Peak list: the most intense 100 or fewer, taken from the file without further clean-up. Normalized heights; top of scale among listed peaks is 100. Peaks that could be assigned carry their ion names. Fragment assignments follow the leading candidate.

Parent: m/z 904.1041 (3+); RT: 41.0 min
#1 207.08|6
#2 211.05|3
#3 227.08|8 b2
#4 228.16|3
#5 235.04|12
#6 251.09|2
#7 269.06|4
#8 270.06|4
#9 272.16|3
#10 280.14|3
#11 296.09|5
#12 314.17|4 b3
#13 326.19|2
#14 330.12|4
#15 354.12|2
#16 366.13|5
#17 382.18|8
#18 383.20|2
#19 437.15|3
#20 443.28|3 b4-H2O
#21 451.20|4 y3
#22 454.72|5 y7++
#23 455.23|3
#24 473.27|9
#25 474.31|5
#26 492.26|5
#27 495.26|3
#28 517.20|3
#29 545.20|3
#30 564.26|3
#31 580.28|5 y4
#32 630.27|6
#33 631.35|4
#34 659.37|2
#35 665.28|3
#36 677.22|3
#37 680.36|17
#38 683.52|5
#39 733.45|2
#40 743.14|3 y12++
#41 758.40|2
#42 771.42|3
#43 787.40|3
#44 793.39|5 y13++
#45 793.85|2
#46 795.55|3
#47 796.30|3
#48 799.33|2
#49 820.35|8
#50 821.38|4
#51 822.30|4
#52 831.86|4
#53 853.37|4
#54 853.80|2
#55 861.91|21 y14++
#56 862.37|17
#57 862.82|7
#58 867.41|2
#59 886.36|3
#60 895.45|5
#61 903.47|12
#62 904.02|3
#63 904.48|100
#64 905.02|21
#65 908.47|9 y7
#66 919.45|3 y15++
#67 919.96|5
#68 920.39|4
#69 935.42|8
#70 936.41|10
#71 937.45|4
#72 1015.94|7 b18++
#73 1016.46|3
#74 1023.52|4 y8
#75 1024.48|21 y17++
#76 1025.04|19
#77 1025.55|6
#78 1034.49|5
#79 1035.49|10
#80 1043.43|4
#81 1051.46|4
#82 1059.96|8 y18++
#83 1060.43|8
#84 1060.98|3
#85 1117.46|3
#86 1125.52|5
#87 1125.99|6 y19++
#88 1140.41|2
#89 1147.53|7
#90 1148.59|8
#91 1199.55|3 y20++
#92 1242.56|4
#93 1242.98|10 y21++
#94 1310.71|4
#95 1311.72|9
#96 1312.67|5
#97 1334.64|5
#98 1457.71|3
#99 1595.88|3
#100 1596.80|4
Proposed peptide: LLSFMAPIDHTTMNDDARTELYR - 99%
Elemental formula: C117H184N32O38S2
Calculated mass: 2709.2891 Da
Precursor error: +0.5 ppm
Intensity explained: 20%
Bonds covered: 14 of 22
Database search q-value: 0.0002
Species: Homo sapiens
Precursor neutral mass: 2709.290 Da
Stretches of unproven order: P7-I8, T12-D15, A17-R18, L21-R23

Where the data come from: organism=Homo sapiens. Conditions of this sample: strain: HEK293A; material: cells; genotype: co-transfected NTD-RRP1B and CTD-PP1g split TurboID; treatment: biotin labeling; time: 4 h biotin labeling; extract: streptavidin affinity purification, on-bead digestion. Digestion protease: trypsin. Tandem mass spectra were obtained on LTQ Orbitrap by means of HCD fragmentation. Expect fragment mass errors of up to 0.5 m/z.